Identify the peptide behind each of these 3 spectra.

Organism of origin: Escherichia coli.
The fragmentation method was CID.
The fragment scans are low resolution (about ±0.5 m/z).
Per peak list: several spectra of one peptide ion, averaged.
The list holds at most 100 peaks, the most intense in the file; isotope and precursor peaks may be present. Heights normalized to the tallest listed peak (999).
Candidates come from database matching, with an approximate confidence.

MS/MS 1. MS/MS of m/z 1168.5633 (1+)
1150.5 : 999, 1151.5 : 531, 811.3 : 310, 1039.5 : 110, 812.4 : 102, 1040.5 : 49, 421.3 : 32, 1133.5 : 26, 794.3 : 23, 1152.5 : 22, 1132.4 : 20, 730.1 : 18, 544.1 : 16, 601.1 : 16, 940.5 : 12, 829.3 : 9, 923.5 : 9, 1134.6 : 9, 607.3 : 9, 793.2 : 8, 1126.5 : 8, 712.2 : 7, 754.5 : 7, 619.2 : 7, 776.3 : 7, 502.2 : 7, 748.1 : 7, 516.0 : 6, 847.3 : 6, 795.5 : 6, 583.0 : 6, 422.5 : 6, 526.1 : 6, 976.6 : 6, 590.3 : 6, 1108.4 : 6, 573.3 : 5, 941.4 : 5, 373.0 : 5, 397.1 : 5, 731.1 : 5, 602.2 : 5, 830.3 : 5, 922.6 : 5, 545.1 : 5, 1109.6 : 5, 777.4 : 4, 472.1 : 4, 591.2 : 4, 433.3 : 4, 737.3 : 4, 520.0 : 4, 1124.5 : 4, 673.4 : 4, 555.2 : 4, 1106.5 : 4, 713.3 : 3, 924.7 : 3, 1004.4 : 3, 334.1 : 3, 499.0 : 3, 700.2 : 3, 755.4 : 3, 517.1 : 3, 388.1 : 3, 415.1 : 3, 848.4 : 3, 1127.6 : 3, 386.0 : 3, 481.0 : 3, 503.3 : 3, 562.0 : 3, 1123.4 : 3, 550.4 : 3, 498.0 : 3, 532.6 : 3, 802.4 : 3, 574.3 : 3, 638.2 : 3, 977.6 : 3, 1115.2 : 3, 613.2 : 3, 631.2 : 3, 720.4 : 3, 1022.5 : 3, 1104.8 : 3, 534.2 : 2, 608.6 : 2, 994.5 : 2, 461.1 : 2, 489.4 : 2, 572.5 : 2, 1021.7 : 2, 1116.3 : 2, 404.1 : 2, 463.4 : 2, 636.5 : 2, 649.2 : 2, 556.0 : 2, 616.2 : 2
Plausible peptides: {"EVEGFGEVFR": "probable, 90%"}
Labelled peaks: 421.3: y3 | 811.3: y7 | 812.4: y7 M+1 | 1039.5: y9 | 1040.5: y9 M+1 | 1150.5: precursor-H2O

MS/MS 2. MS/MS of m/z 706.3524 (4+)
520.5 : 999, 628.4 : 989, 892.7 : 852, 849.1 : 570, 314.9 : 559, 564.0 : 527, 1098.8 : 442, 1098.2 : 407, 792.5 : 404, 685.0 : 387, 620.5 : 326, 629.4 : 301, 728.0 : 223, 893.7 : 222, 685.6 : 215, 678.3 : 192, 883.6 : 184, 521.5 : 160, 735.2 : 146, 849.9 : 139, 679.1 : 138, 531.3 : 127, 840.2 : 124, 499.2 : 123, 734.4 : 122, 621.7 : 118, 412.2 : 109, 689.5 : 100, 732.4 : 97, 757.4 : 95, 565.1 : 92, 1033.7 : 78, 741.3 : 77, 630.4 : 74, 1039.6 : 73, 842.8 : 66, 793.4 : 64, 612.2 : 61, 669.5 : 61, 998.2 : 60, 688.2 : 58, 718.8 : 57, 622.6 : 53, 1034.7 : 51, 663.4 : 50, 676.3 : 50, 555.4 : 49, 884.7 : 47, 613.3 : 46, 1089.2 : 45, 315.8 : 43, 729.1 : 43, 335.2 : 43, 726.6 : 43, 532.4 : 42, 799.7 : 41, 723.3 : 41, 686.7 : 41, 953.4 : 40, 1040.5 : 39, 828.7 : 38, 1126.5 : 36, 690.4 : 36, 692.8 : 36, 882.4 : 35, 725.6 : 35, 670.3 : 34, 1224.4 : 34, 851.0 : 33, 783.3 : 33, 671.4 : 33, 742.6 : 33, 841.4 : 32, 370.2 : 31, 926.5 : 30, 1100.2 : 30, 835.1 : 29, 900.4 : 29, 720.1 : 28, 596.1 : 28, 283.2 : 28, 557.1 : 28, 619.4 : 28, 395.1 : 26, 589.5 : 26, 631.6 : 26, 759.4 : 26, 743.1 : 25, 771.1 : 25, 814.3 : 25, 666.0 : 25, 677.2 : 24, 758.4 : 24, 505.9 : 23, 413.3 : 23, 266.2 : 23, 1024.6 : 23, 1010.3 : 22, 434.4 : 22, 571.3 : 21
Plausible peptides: {"EALEKAEEAGVDLVEISPNAEPPVC(cam)R": "secure, 99%"}
Labelled peaks: 314.9: y5^2 | 335.2: y2 | 520.5: y9^2 | 531.3: y4 | 532.4: y4 M+1 | 564.0: y10^2 | 571.3: b5 | 620.5: y11^2 | 628.4: y5 | 629.4: y5 M+1 | 678.3: b13^2 | 685.0: y12^2 | 728.0: b14^2 | 734.4: y13^2 | 757.4: y6 | 758.4: y6 M+1 | 792.5: b15^2 | 840.2: b16-H2O^2 or y15-NH3^2 | 849.1: b16^2 | 883.6: b17-H2O^2 or b8-NH3 | 892.7: b17^2 | 900.4: b8 | 926.5: y17^2 | 1039.6: y9 | 1040.5: y9 M+1 | 1098.2: b21^2

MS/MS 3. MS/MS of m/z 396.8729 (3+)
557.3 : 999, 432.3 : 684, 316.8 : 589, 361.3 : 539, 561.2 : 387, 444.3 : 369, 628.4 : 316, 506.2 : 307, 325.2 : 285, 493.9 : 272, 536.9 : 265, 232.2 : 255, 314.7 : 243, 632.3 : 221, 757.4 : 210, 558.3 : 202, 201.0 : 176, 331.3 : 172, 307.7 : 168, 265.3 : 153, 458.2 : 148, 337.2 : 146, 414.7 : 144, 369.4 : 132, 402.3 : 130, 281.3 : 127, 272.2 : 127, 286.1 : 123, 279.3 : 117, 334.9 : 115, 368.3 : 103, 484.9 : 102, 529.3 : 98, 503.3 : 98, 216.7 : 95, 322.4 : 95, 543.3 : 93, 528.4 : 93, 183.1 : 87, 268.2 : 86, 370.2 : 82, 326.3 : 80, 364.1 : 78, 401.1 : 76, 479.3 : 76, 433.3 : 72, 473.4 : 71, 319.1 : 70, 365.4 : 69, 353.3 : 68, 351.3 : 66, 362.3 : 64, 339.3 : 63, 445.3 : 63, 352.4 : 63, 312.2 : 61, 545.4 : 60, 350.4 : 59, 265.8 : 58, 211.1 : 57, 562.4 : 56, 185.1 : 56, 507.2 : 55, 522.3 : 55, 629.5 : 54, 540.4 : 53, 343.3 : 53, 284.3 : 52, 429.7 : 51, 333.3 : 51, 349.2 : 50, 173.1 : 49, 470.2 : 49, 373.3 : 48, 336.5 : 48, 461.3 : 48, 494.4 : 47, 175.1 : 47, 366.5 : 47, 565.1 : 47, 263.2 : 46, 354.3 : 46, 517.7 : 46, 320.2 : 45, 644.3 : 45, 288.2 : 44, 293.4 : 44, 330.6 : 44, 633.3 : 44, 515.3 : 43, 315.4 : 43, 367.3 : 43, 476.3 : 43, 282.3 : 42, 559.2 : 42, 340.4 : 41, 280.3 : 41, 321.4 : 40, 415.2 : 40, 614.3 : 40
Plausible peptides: {"AMQLIAEAEGR": "secure, 99%"}
Labelled peaks: 185.1: b2-H2O | 216.7: y4^2 | 232.2: y2 | 279.3: b5^2 | 281.3: y5^2 | 314.7: b6^2 | 316.8: y6^2 | 331.3: b3 | 361.3: y3 | 362.3: y3 M+1 | 414.7: b8^2 | 432.3: y4 | 433.3: y4 M+1 | 444.3: b4 | 445.3: b4 M+1 | 493.9: y9^2 | 557.3: b5 | 558.3: b5 M+1 | 561.2: y5 | 628.4: b6 | 629.5: b6 M+1 | 632.3: y6 | 633.3: y6 M+1 | 757.4: b7